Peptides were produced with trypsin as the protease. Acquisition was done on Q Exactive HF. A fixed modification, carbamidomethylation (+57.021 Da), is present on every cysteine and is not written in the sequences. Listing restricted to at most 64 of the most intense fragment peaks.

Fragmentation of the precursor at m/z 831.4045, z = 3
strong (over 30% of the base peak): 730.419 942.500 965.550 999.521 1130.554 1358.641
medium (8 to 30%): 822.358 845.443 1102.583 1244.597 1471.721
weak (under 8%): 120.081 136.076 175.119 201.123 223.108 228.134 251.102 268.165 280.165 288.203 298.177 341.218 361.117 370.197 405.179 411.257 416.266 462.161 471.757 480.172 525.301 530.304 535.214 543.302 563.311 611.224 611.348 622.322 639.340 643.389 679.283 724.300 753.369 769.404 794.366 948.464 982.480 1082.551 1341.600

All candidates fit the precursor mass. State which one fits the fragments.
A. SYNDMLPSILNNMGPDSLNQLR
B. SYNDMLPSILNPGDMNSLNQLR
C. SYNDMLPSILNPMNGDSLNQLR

SYNDMLPSILNNMGPDSLNQLR, labeled A. Matched b and y fragment ions: 18 for A, 13 for B and 14 for C.

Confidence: 99%
What each peak is:
175.12: y1
288.20: y2
416.27: y3
530.30: y4
643.39: y5
730.42: y6
845.44: y7
942.50: y8
471.76: y8^2
999.52: y9
1130.55: y10
1244.60: y11
1358.64: y12
1471.72: y13
251.10: b2
480.17: b4
611.22: b5
724.30: b6
982.48: y9-17
1341.60: y12-17
462.16: b4-18
223.11: a2
201.12: internal SI
228.13: internal LN
280.17: internal LPS-18
298.18: internal LPS
341.22: internal ILN
361.12: internal NDM
411.26: internal LPSI
525.30: internal PSILN
136.08: Y immonium